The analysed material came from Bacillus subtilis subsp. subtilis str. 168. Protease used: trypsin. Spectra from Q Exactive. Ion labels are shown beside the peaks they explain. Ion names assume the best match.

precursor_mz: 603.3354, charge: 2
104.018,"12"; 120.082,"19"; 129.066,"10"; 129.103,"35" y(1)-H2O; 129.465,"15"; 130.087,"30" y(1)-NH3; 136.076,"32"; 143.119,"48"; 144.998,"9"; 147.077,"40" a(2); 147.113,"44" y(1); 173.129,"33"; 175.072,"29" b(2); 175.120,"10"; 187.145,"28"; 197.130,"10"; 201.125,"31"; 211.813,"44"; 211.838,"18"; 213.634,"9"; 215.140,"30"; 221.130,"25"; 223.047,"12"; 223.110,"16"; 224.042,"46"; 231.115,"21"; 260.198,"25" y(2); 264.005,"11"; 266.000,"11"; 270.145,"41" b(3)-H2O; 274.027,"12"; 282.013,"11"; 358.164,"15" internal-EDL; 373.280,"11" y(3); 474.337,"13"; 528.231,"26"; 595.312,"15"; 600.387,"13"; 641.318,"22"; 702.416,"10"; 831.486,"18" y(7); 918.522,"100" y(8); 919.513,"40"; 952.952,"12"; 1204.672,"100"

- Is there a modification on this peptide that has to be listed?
  None.

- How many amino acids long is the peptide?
  Residues: 11.

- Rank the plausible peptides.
  SSISEDLTIIK [0.99]

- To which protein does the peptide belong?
  Purine biosynthesis transcriptional repressor PurR (purR, P37551), residues 38 to 48.